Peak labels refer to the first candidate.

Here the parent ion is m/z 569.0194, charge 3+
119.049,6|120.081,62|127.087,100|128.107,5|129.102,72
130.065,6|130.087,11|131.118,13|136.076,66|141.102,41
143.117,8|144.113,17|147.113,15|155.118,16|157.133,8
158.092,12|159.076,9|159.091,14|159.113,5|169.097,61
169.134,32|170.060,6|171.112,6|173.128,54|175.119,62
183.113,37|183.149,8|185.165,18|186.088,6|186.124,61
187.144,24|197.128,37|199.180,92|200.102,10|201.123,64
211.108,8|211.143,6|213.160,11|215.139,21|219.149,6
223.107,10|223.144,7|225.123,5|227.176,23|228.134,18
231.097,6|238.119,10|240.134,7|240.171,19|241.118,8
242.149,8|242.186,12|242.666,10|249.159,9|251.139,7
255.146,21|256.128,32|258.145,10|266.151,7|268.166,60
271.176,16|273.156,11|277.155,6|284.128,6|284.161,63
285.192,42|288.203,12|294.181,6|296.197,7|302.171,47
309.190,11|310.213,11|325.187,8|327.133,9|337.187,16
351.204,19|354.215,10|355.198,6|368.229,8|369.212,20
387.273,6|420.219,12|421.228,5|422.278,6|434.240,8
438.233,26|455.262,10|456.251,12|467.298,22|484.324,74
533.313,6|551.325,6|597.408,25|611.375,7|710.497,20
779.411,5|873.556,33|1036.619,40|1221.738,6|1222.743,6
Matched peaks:
- 136.08: imm Y
- 158.09: y(1)-NH3
- 175.12: y(1)
- 199.18: a(2)
- 227.18: b(2)
- 240.13: internal-TGV-H2O
- 242.67: y(4)++
- 258.15: internal-TGV
- 271.18: y(2)-NH3
- 288.20: y(2)
- 310.21: b(3)-H2O
- 387.27: y(3)
- 467.30: y(4)-NH3
- 484.32: y(4)
- 597.41: y(5)
- 710.50: y(6)
- 873.56: y(7)
- 1036.62: y(8)
First choice: LITGVK[Carbamidomethyl]YYILPVIR
Match probability: 75%
Next best: something else (confidence 25%)
Precursor neutral mass: 1704.036 Da

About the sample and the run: Enzyme used for proteolysis: trypsin. Fragmentation: HCD.